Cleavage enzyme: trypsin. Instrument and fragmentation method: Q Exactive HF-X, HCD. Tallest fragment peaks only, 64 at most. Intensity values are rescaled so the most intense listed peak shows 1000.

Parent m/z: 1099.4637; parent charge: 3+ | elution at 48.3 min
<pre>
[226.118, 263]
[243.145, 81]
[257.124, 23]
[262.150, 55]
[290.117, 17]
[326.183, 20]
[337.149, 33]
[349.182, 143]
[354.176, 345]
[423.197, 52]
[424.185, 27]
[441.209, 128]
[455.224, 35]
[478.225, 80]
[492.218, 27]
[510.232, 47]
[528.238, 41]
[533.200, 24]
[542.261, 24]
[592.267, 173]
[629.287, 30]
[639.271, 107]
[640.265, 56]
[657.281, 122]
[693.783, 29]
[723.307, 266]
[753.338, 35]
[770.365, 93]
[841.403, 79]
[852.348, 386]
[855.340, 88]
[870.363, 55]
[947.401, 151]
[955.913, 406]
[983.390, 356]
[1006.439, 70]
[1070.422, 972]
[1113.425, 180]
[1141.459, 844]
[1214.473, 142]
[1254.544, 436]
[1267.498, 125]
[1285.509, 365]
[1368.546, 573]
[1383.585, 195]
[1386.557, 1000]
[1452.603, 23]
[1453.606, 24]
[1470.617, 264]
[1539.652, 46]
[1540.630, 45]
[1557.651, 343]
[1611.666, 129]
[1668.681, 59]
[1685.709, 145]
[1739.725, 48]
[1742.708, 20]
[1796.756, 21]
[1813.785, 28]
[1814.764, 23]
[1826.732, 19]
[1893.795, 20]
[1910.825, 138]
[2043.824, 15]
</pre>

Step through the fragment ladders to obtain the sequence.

The precursor at m/z 1099.4637, charge 3+, has a neutral mass of 3295.369 Da.

y ladder as read from the C-terminus, with water plus a proton (19.018) as the base:
y2 262.150: +243.132 = a gap (could be D + K, or R + S, in either order)
y3 349.182: +87.032 = S
y4 478.225: +129.043 = E
y5 592.267: +114.042 = N
y6 723.307: +131.040 = M
y7 852.348: +129.041 = E
y8 983.390: +131.042 = M
y9 1070.422: +87.032 = S
y10 1141.459: +71.037 = A
y11 1254.544: +113.085 = L/I
y12 1383.585: +129.041 = E
y13 1470.617: +87.032 = S
y14 1557.651: +87.034 = S
y15 1685.709: +128.058 = Q
y17 1910.825: +225.116 = a gap (could be P + Q, in either order)
How far from the last y ion to MH+? 1385.55 = residues not identified by this step

With a proton (1.007) as the starting point, the b ladder from the N-terminus reads:
b? 290.117: +289.110 = residues not identified by this step
b? 533.200: +243.083 = a gap (could be D + Q, or E + N, or G + W, in either order)
b? 855.340: +322.140 = residues not identified by this step
b? 1113.425: +258.085 = a gap consistent with E + E
b? 1214.473: +101.048 = T
b? 1285.509: +71.036 = A
b? 1386.557: +101.048 = T
b? 1611.666: +225.109 = a gap (could be P + Q, in either order)
b? 1739.725: +128.059 = Q

Combined: {289.110}{243.083}{322.140}{258.085}TAT{225.109}QSSELASMEMNES{243.132}. These steps give only the mass of each gap. Each L may be isoleucine.

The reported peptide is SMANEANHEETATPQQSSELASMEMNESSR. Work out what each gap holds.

Gap 289.110 -> SMA (289.110)
Gap 243.083 -> NE (243.086)
Gap 322.140 -> ANH (322.139)
Gap 258.085 -> EE (258.085)
Gap 225.109 -> PQ (225.111)
Gap 243.132 -> SR (243.133)
Calculated mass 3295.366 Da; observed 3295.369 Da.

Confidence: secure
Interpreted peaks: 226.118: internal PQ, 257.124: internal QQ, 262.150: y2+, 290.117: b3+, 349.182: y3+, 354.176: internal PQQ, 441.209: internal PQQS, 455.224: internal TPQQ, 478.225: y4+, 528.238: internal PQQSS, 533.200: b5+, 592.267: y5+, 657.281: internal PQQSSE, 693.783: b13++, 723.307: y6+, 852.348: y7+, 855.340: b8+, 870.363: b16++, 947.401: y17-NH3++, 955.913: y17++, 983.390: y8+, 1006.439: y18++, 1070.422: y9+, 1113.425: b10+, 1141.459: y10+, 1214.473: b11+, 1254.544: y11+, 1267.498: b12-H2O+, 1285.509: b12+, 1368.546: b13-H2O+, 1383.585: y12+, 1386.557: b13+, 1452.603: y13-H2O+, 1453.606: y13-H2O+ isotope, 1470.617: y13+, 1539.652: y28++, 1540.630: y14-NH3+, 1557.651: y14+, 1611.666: b15+, 1668.681: y15-NH3+, 1685.709: y15+, 1739.725: b16+, 1893.795: y17-NH3+, 1910.825: y17+